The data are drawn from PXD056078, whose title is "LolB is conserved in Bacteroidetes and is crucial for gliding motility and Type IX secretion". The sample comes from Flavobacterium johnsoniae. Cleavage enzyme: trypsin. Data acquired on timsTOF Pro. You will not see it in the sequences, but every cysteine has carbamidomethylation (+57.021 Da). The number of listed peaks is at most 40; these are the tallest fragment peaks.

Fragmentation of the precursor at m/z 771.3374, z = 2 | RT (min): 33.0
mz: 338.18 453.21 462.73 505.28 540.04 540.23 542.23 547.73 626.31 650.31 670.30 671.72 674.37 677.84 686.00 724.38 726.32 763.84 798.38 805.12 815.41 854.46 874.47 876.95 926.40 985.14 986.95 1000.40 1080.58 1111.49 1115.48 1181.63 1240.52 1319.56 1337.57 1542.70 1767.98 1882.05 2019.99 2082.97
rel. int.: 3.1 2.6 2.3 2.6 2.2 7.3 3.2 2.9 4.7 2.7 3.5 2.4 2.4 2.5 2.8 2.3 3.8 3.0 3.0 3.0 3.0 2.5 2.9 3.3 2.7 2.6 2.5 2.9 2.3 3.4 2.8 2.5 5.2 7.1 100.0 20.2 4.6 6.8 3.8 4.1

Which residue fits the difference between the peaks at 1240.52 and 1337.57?
gap=97.05; residue=proline (P); residue mass=97.05

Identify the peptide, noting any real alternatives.
GFPEGQEAWSDYR
Chance of being right: 99%

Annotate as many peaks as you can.
1337.57 -> y11; 540.23 -> y4; 1319.56 -> y11-H2O; 1240.52 -> y10; 726.32 -> y5; 1111.49 -> y9; 338.18 -> y2; 547.73 -> y9-NH3++; 926.40 -> y7; 453.21 -> y3

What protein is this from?
Susd and RagB outer membrane lipoprotein (SAMN05444388_10227, A0A1M5IBB6), residues 446 to 458.

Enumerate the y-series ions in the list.
y2, y3, y4, y5, y7, y9, y10 and y11.